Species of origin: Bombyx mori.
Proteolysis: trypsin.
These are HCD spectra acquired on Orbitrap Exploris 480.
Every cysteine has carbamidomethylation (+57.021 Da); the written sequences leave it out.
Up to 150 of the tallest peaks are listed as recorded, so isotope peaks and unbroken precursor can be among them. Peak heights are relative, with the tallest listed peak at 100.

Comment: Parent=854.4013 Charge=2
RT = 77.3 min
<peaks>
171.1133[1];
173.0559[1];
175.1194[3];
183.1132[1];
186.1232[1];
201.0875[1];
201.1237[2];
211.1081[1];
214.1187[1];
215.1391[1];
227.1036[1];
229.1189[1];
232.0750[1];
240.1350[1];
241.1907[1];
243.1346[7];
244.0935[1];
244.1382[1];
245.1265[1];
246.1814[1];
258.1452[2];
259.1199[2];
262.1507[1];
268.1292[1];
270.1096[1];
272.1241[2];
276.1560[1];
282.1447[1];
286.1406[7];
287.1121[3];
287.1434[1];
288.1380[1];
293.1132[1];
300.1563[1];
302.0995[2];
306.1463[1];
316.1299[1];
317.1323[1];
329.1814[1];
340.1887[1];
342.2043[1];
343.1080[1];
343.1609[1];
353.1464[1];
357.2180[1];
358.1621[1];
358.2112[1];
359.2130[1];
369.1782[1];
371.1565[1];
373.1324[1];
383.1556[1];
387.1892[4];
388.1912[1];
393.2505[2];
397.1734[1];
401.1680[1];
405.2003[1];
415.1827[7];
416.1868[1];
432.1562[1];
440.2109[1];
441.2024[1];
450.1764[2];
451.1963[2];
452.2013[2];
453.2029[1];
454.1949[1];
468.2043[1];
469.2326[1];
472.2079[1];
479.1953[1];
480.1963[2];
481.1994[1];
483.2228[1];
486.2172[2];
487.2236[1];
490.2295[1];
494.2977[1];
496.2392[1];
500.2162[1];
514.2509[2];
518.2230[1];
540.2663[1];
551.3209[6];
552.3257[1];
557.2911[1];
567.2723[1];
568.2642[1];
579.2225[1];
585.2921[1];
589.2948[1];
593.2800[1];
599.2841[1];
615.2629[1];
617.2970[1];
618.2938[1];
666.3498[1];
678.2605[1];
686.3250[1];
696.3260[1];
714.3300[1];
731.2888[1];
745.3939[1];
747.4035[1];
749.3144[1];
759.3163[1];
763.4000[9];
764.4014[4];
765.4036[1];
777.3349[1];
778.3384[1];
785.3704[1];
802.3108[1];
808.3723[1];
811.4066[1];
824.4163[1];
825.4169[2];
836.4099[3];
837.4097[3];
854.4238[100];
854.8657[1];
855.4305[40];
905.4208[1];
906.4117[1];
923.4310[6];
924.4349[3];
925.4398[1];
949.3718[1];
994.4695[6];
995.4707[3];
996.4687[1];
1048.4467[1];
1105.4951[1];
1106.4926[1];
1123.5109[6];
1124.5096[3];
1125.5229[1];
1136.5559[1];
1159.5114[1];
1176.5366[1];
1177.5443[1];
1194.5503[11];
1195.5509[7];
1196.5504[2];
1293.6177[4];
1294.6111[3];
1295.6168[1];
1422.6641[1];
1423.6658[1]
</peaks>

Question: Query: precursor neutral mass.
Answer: Using (m/z − 1.00728) × 2, the mass is 1706.788 Da.

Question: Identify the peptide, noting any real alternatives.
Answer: GDLEVAEACPDGTFVK
Probability: 0.99

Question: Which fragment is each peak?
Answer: int VA 171.1133; b2 173.0559; int AE 201.0875; int DL-CO 201.1237; int LE-CO 215.1391; int DL 229.1189; int AC 232.0750; int LE 243.1346; int LE M+1 244.1382; y2 246.1814; a3 258.1452; b3-H2O 268.1292; int PDG 270.1096; int AEA 272.1241; int EVA-H2O 282.1447; b3 286.1406; b3 M+1 287.1434; int EVA 300.1563; int GTF 306.1463; int LEV 342.2043; int DLE 358.1621; int PDGT 371.1565; a4 387.1892; a4 M+1 388.1912; y3 393.2505; b4-H2O 397.1734; b4 415.1827; b4 M+1 416.1868; int AEAC 432.1562; y4 494.2977; b5-H2O 496.2392; b5 514.2509; int PDGTF 518.2230; y5 551.3209; y5 M+1 552.3257; a6 557.2911; b6 585.2921; int PDGTFV 617.2970; y6 666.3498; b7-H2O 696.3260; b7 714.3300; y7-H2O 745.3939; y7 763.4000; y7 M+1 764.4014; y7 M+2 765.4036; b8 785.3704; y8-H2O 905.4208; y8-NH3 906.4117; y8 923.4310; y8 M+1 924.4349; y8 M+2 925.4398; y9 994.4695; y9 M+1 995.4707; y9 M+2 996.4687; y10-H2O 1105.4951; y10-H2O M+1 1106.4926; y10 1123.5109; y10 M+1 1124.5096; y10 M+2 1125.5229; y11-H2O 1176.5366; y11-H2O M+1 1177.5443; y11 1194.5503; y11 M+1 1195.5509; y11 M+2 1196.5504; y12 1293.6177; y12 M+1 1294.6111; y12 M+2 1295.6168; y13 1422.6641; y13 M+1 1423.6658

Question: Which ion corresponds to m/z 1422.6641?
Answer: m/z: 1422.6641 | Ion: y13 | Description: the last 13 residues (EVAEACPDGTFVK), charge 1+

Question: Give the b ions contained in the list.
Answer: b2, b3, b4, b5, b6, b7 and b8.

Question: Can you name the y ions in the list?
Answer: y2, y3, y4, y5, y6, y7, y8, y9, y10, y11, y12 and y13.